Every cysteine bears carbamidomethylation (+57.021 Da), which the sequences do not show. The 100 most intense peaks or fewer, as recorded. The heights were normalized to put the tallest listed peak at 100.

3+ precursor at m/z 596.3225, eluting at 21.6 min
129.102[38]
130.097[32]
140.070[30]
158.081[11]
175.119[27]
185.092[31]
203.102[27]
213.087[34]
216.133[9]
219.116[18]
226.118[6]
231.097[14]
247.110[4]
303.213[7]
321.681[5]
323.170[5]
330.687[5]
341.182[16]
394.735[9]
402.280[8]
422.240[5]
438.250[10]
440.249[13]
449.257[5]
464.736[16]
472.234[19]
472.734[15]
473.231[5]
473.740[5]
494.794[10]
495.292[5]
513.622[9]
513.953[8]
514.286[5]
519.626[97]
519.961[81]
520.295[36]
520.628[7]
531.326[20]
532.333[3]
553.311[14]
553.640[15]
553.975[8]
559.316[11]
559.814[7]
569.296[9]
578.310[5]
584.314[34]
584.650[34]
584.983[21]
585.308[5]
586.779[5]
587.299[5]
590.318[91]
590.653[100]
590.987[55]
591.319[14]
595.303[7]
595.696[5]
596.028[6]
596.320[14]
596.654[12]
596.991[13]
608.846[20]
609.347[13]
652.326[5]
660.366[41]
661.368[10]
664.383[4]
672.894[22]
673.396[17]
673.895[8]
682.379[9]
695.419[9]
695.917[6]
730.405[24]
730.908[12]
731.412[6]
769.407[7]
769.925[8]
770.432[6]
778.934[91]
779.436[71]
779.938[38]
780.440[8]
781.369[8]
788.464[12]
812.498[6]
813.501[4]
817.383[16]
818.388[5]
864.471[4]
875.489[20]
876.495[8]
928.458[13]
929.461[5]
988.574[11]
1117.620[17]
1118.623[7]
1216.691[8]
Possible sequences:
- ETPDKVELSKEEVKR (confident)
Mass error: -0.9 ppm; Source protein: Periodic tryptophan protein 1 homolog (PWP1, Q13610); Position in protein: 20-34; Organism: Homo sapiens; Measured neutral mass: 1785.946 Da; Order taken from the database: none
What each peak is:
175.119,y1
303.213,y2
402.280,y3
531.326,y4
660.366,y5
330.687,y5++
788.464,y6
394.735,y6++
875.489,y7
438.250,y7++
988.574,y8
494.794,y8++
1117.620,y9
559.316,y9++
1216.691,y10
608.846,y10++
672.894,y11++
730.405,y12++
778.934,y13++
519.626,y13+++
553.311,y14+++
231.097,b2
321.681,y5-H2O++
664.383,y11-NH3++
769.925,y13-H2O++
213.087,b2-H2O
652.326,b6-H2O
781.369,b7-H2O
203.102,a2
590.318,prec-H2O+++
596.320,prec+++
216.133,int SK
341.182,int PDK
440.249,int PDKV
569.296,int PDKVE
682.379,int PDKVEL
495.292,y8++ M+1
519.961,y13+++ M+1
520.295,y13+++ M+2
520.628,y13+++ M+3
532.333,y4 M+1
553.640,y14+++ M+1
553.975,y14+++ M+2
559.814,y9++ M+1
590.653,prec-H2O+++ M+1
590.987,prec-H2O+++ M+2
591.319,prec-H2O+++ M+3
596.654,prec+++ M+1
596.991,prec+++ M+2
609.347,y10++ M+1
661.368,y5 M+1
673.396,y11++ M+1
673.895,y11++ M+2
730.908,y12++ M+1
731.412,y12++ M+2
770.432,y13-H2O++ M+1
779.436,y13++ M+1
779.938,y13++ M+2
780.440,y13++ M+3
876.495,y7 M+1
1118.623,y9 M+1

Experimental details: In terms of species, the sample is from Homo sapiens. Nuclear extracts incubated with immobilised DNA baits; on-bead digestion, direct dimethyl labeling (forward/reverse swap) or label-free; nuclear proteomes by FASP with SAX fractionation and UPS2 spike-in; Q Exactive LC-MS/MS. Recorded for this sample: method: label-free. Proteins were cut into peptides with trypsin. Fragmentation used: HCD.